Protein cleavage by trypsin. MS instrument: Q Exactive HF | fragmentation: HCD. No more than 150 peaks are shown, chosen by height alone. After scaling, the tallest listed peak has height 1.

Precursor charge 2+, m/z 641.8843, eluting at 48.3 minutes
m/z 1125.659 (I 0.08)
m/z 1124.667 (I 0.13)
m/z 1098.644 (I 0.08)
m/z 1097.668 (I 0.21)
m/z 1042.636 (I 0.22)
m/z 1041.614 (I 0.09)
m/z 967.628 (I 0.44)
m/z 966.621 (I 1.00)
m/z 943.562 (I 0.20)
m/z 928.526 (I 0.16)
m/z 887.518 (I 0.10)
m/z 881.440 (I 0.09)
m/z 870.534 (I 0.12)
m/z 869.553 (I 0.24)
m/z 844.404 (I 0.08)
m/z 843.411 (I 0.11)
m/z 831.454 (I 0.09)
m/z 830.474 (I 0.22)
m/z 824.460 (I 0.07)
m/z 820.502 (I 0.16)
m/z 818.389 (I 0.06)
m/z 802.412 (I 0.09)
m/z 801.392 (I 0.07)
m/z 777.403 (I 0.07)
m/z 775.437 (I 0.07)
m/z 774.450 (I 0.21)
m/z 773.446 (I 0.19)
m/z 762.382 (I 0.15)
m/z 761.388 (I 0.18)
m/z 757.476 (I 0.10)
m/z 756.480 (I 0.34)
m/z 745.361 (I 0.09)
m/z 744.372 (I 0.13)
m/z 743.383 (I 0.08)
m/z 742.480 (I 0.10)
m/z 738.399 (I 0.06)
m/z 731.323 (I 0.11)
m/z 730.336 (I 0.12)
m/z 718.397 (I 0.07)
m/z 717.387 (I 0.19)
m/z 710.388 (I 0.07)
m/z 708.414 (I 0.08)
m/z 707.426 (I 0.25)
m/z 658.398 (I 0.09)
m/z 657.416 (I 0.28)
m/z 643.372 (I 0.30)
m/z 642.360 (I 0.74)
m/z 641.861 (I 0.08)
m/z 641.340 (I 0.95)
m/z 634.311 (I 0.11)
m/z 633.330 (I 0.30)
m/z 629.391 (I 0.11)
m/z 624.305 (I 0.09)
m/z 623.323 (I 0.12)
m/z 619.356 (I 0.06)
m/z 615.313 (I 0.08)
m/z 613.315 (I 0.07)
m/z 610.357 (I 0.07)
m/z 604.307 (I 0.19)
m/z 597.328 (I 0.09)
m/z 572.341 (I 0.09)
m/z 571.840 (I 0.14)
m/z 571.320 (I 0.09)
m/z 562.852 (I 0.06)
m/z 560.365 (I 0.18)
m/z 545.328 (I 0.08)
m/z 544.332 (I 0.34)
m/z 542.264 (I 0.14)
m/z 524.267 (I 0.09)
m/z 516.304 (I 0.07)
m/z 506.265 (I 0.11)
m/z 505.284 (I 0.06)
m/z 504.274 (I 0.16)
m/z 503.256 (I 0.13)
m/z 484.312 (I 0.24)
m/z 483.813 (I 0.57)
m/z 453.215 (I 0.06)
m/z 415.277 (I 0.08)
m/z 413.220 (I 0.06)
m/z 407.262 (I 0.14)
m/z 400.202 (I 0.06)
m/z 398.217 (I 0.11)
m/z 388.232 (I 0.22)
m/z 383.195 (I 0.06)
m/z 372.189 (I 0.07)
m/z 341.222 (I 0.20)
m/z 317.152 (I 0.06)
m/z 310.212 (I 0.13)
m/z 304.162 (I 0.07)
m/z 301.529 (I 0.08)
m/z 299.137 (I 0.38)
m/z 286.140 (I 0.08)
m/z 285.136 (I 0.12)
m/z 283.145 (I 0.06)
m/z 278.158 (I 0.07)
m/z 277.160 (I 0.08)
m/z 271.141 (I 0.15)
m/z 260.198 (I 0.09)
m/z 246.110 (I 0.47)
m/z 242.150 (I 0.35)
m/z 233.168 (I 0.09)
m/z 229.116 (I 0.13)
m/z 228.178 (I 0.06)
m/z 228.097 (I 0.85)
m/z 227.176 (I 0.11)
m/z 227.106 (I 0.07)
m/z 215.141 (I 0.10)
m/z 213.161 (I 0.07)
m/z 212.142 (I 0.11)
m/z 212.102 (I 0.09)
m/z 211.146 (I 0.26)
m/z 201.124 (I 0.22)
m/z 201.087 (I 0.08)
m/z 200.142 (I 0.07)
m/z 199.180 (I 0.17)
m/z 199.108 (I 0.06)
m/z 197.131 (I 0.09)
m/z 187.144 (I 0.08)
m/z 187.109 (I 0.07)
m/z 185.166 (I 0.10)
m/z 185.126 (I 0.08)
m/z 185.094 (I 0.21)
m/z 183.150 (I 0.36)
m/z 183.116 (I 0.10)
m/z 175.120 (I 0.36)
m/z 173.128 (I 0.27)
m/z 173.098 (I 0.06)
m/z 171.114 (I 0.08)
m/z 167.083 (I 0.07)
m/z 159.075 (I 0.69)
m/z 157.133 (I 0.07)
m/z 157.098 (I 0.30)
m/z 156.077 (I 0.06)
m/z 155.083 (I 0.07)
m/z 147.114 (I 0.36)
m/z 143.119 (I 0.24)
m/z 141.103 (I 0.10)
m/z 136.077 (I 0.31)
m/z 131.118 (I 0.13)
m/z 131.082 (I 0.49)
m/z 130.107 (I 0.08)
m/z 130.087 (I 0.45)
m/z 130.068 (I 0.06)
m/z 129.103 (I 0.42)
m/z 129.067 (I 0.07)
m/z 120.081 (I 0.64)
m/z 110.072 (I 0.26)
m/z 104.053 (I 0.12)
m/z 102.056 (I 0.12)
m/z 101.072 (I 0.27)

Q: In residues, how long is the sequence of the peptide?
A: The peptide has 12 residues.

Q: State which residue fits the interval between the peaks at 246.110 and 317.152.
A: The residue mass of alanine (A) is 71.037, which matches the gap of 71.042.

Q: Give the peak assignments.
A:
  147.114 y1 +K
  260.198 y2 +L
  407.262 y3 +F
  544.332 y4 +H
  657.416 y5 +I
  756.480 y6 +V
  869.553 y7 +L
  966.621 y8 +P
  483.813 y8²⁺
  1124.667 y10 +SA
  562.852 y10²⁺
  159.075 b2 +SA
  246.110 b3 +S
  317.152 b4 +A
  129.103 y1-H2O
  130.087 y1-NH3
  228.097 b3-H2O
  299.137 b4-H2O
  131.082 a2
  310.212 int(PLV)
  707.426 int(PLVIHF)
  110.072 imm H
  120.081 imm F
  130.107 y1-H2O M+1
  484.312 y8²⁺ M+1
  967.628 y8 M+1

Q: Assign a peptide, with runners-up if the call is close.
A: SASAPLVIHFLK (near certain)

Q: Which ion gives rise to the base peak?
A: What appears at m/z 966.621 is y8, namely the last 8 residues (PLVIHFLK), charge 1+.